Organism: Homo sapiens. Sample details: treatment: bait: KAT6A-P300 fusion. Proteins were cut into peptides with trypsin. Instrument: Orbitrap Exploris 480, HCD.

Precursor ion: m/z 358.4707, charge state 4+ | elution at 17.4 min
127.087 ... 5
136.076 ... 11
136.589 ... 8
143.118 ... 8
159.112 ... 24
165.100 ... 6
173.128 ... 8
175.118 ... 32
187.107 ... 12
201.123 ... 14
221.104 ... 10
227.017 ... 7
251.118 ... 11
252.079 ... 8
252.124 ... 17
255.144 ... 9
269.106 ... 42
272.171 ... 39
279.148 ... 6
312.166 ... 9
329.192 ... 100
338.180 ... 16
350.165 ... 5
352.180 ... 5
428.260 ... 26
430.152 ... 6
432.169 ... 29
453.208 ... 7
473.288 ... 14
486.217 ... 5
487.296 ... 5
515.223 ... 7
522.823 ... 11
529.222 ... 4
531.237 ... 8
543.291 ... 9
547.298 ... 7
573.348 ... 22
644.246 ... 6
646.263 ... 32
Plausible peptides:
* SVVTVAHLRPVPR	0.99
Elemental formula: C64H111N21O16; Theoretical neutral mass: 1429.8518 Da; Precursor error: +1.3 ppm; Intensity explained: 28%; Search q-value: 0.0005; Taxon: Homo sapiens; Observed mass: 1429.854 Da
Fragment annotation: [(136.589, "y2^2"), (159.112, "a2"), (175.118, "y1"), (187.107, "b2"), (255.144, "y2-17"), (272.171, "y2"), (473.288, "y8^2"), (522.823, "y9^2"), (573.348, "y10^2")]